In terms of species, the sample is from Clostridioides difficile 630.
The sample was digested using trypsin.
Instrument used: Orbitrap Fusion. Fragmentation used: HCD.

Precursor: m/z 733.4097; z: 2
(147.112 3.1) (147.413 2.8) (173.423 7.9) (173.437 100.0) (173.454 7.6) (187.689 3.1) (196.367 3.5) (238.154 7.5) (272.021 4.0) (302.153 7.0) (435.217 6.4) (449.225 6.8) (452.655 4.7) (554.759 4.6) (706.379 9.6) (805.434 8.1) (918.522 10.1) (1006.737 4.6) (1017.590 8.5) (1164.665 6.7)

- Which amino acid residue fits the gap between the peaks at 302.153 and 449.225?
  Observed 147.072, residue mass 147.068, matched to phenylalanine (F).

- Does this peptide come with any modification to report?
  Yes, it carries acetylation on the N-terminus.

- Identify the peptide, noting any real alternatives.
  #1 (ac)-MKFVIVTGLSGSGK - 98%

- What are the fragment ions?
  {"y1": 147.112, "y5": 435.217, "y8": 706.379, "y9": 805.434, "y11": 1017.590, "y12": 1164.665, "b2": 302.153, "b3": 449.225, "b8": 918.522}

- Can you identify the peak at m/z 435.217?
  Peak m/z 435.217 -> y5: the last 5 residues (SGSGK), charge 1+.

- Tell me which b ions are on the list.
  b2, b3 and b8.

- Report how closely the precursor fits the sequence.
  Expected m/z 733.4078; deviation +2.6 ppm.

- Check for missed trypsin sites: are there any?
  1 left uncut: after K2.